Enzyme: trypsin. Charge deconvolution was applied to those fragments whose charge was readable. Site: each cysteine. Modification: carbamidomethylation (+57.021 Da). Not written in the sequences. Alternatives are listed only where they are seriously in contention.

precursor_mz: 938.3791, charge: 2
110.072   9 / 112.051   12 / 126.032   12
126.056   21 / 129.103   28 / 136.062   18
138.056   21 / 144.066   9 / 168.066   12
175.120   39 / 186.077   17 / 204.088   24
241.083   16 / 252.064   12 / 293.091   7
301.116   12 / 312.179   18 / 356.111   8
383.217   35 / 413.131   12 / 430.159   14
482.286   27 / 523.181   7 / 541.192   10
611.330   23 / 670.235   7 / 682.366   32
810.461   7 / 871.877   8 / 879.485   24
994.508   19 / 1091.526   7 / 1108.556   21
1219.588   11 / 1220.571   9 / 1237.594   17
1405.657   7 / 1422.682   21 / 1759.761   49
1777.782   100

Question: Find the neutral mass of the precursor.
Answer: It is 1874.744 Da, since (m/z − 1.00728) × 2 gives that value.

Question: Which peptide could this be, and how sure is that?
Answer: [-17.0265]-QEDGQENDS[+79.9663]KAEVAHR
Confidence: almost certain
Could also be: none

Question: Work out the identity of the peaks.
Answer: 110.072 (imm H) | 175.120 (y(1)) | 241.083 (b(2)) | 301.116 (int DGQ) | 312.179 (y(2)) | 356.111 (b(3)) | 383.217 (y(3)) | 413.131 (b(4)) | 430.159 (int EDGQ) | 482.286 (y(4)) | 523.181 (b(5)-H2O) | 541.192 (b(5)) | 611.330 (y(5)) | 670.235 (b(6)) | 682.366 (y(6)) | 810.461 (y(7)) | 879.485 (y(8)-H3PO4) | 994.508 (y(9)-H3PO4) | 1108.556 (y(10)-H3PO4) | 1237.594 (y(11)-H3PO4) | 1422.682 (y(13)-H3PO4)

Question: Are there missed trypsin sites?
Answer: Missed cleavage count: 1; located after K10.

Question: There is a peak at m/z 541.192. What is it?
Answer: For m/z 541.192, the assignment is b(5): the first 5 residues (QEDGQ), charge 1+.

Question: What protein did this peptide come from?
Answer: Endothelin-converting enzyme 1 (A0A913XEG4), residues 11 to 26.